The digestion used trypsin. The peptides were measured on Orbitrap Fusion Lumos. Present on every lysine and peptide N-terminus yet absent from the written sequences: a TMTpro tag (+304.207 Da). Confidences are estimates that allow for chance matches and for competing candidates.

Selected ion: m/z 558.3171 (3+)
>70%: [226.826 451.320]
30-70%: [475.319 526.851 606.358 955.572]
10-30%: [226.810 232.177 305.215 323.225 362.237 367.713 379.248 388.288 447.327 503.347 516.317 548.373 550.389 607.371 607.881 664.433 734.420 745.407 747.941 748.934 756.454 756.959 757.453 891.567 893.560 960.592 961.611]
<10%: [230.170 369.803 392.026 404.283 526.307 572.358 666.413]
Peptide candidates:
  GIMQQM(ox)NVK | very strong
Calculated monoisotopic mass: 1671.9297 Da
Precursor error: -0.2 ppm
Matched intensity: 32%
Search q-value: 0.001
Observed mass: 1671.929 Da
Ions assigned: 451.320 [y(1)] | 550.389 [y(2)] | 664.433 [y(3)] | 362.237 [b(1)] | 475.319 [b(2)] | 606.358 [b(3)] | 734.420 [b(4)] | 447.327 [a(2)] | 305.215 [intact tag]